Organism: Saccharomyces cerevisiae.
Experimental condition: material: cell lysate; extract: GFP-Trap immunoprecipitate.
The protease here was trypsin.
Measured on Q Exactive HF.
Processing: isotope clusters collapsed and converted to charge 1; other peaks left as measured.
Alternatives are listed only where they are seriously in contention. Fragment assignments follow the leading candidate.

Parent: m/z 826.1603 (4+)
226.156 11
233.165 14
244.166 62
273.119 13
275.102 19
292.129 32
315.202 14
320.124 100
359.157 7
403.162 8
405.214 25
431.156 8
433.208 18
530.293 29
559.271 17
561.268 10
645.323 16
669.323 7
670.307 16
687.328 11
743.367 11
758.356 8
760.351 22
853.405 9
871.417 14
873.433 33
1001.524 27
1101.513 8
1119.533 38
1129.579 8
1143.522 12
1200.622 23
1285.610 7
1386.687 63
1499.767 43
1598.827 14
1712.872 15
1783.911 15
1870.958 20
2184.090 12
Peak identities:
- y2-H2O, 226.156
- y2, 244.166
- internal SAN, 273.119
- a3, 292.129
- y3, 315.202
- b3, 320.124
- internal KDD, 359.157
- a4, 405.214
- b4, 433.208
- y5, 530.293
- b5, 561.268
- y6, 645.323
- b7-H2O, 743.367
- y7, 760.351
- y8, 873.433
- y9, 1001.524
- b10-H2O, 1101.513
- b10, 1119.533
- y10, 1129.579
- y11, 1200.622
- b12-H2O, 1285.610
- y13, 1386.687
- y14, 1499.767
- y15, 1598.827
- y16, 1712.872
- y17, 1783.911
- y18, 1870.958
Interpretation: N(deam)GFIQSLKDDPSQSANVLGEAQKLN(deam)DSQAPK
Reliability: probable
Competing matches: none in contention
Mods: deamidation on N1 and deamidation on N25
Elemental formula: C140H225N39O53
Monoisotopic mass: 3300.6110 Da
Error: +0.3 ppm
Matched intensity: 81%
Backbone bonds with an ion: 19 of 30
Observed mass: 3300.612 Da
Order taken from the database: N1-F3, S6-D10, P11-Q13, G19-E20, S27-Q28, P30-K31